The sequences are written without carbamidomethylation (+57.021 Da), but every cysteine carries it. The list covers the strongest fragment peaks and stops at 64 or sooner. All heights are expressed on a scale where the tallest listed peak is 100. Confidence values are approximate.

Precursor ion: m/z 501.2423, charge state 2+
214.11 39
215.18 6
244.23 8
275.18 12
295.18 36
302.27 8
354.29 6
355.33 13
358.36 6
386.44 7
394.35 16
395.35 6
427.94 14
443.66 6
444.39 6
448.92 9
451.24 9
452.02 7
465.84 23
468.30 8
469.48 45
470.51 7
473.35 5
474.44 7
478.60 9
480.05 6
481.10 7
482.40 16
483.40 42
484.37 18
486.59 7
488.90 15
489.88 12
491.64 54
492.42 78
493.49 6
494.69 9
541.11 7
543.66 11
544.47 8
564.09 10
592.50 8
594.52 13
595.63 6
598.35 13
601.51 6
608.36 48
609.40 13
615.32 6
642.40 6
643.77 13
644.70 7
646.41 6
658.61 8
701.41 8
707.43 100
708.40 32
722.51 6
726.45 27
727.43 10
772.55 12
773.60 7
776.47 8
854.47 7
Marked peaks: 244.23 -> y2 +PK, 608.36 -> y6, 707.43 -> y7 +V, 354.29 -> y7^2, 854.47 -> y8 +M[+15.9949], 427.94 -> y8^2, 295.18 -> b2 +FM[+15.9949], 394.35 -> b3 +V, 451.24 -> b4 +G, 701.41 -> b6 +SY, 492.42 -> parent-H2O^2, 609.40 -> y6 isotope, 708.40 -> y7 isotope
Suggested sequence: FM[+15.9949]VGSYGPK
Certainty: 0.95
Calculated mass: 1000.4688 Da
Mass error: +1.2 ppm
Explained intensity: 38%
Measured neutral mass: 1000.470 Da
Residues whose order the peaks leave open: S5-Y6, P8-K9

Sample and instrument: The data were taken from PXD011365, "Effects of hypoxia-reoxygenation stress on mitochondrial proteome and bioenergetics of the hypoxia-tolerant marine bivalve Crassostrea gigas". The sample was taken from Magallana gigas. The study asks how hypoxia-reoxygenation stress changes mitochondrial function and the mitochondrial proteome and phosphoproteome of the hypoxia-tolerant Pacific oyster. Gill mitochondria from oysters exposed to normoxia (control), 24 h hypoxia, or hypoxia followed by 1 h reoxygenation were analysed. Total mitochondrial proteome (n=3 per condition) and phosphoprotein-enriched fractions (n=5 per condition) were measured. Experimental condition: material: gill mitochondria; extract: phosphoprotein-enriched mitochondrial proteins. The proteins were cleaved with trypsin. MS2 resolution: low (0.5 m/z tolerance).